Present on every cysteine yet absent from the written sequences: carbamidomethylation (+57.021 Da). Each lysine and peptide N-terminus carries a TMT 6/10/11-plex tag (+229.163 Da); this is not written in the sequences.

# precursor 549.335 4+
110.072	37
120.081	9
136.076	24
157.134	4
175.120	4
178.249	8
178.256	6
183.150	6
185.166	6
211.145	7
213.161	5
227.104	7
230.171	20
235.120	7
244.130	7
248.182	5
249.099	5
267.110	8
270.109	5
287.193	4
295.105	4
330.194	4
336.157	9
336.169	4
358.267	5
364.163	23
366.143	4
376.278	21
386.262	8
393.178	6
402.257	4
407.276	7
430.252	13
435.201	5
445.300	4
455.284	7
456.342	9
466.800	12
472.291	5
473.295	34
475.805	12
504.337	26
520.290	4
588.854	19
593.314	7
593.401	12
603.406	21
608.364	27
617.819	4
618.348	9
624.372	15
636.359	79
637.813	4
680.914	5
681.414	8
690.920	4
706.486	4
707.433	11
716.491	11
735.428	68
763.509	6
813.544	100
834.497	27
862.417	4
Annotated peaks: y1 376.28, y2 504.34, y3 603.41, y4 716.49, y5 813.54, y5++ 407.28, y6++ 475.81, y8++ 588.85, y9++ 624.37, y10++ 680.91, b1 287.19, b2 386.26, b3 473.30, b4 636.36, b5 735.43, b6 834.50, b3-H2O 455.28, b4-H2O 618.35, a2 358.27, a3 445.30, a4 608.36, a5 707.43, int. PL-CO 183.15, int. VL-CO 185.17, int. PL 211.15, int. VL 213.16, int. PE 227.10, int. HP 235.12, int. EH-H2O 249.10, int. EH 267.11, int. PEH 364.16, int. APEH 435.20, H immonium 110.07, Y immonium 136.08, tag ion 230.17, y10++ isotope 681.41
Peptide: GVSYVVLAPEHPLVQK
Est. probability: 99%
Modified residues: only the fixed ones
Formula: C97[13C]8H170N22[15N]2O26
Explained intensity: 80%
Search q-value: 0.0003
Source protein: Leucine--tRNA ligase (leuS, B8FUR3)
Position in protein: 255-270
Taxon: Desulfitobacterium hafniense
Specificity: one end was not made by the enzyme
Order not shown by the fragments: P9-E10

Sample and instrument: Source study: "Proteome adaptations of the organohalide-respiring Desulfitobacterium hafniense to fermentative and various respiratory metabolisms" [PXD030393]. Sample source (organism): Desulfitobacterium hafniense DCB-2. Sample details: strain: DCB-2; material: cells; extract: OFF-Gel peptide fraction; fraction: 09. The protease used was trypsin. Spectra were recorded on Orbitrap Fusion Lumos using HCD fragmentation.